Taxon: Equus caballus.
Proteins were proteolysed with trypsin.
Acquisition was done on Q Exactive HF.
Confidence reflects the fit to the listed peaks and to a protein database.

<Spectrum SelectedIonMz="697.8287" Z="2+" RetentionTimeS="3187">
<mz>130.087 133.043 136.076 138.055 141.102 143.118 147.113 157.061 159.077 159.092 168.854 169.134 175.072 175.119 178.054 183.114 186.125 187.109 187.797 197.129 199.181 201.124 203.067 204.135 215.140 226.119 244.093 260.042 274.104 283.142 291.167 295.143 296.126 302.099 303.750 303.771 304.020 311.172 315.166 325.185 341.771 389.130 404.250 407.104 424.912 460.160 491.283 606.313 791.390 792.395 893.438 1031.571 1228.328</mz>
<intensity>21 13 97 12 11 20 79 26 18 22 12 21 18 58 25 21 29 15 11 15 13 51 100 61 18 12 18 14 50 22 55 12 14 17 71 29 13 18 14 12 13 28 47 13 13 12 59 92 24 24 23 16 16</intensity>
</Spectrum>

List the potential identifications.
SDADLTWN(deam)SLSGK
Assignment confidence: 0.99

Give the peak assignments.
y1-NH3 (130.087), y1 (147.113), Imm-W (159.092), a2 (175.072), SL-H2O internal (183.114), y2-H2O (186.125), y2-NH3 (187.109), LT-H2O internal (197.129), SL internal (201.124), b2 (203.067), y2 (204.135), LT internal (215.140), b3 (274.104), y3 (291.167), y6-NH3^2+ (295.143), DAD internal (302.099), b4 (389.130), y4 (404.250), y5 (491.283), y6 (606.313), y7 (792.395), y8 (893.438)

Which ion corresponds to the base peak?
m/z 203.067: b2, the first 2 residues (SD), charge 1+.

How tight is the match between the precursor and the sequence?
Computed m/z 697.8253, giving +4.8 ppm error.

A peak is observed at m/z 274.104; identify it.
That peak, m/z 274.104, is b3: the first 3 residues (SDA), charge 1+.

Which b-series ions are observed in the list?
b2, b3 and b4.